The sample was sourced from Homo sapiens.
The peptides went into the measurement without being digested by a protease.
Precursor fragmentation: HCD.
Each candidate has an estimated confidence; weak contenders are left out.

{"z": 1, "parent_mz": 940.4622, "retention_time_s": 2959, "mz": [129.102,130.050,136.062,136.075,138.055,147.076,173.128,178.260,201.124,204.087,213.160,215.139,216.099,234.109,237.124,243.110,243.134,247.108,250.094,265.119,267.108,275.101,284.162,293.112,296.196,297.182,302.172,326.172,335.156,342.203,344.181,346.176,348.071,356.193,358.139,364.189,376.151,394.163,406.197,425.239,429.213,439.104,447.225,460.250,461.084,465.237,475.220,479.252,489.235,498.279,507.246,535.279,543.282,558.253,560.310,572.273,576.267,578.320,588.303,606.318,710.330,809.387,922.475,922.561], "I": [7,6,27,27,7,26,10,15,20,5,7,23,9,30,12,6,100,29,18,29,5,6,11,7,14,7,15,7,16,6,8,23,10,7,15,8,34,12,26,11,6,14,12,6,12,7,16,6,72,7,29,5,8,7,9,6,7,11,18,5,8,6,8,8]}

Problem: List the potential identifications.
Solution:
1. LEYTVTSQ - 99%

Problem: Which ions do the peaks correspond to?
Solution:
136.075: imm. Y
147.076: y1
215.139: a2
216.099: y2-18
234.109: y2
243.134: b2
284.162: internal TVT-18
302.172: internal TVT
335.156: y3
346.176: internal YTV-18
364.189: internal YTV
376.151: internal EYT-18
394.163: internal EYT
406.197: b3
465.237: internal YTVT
479.252: a4
489.235: b4-18
507.246: b4
535.279: y5
578.320: a5
588.303: b5-18
606.318: b5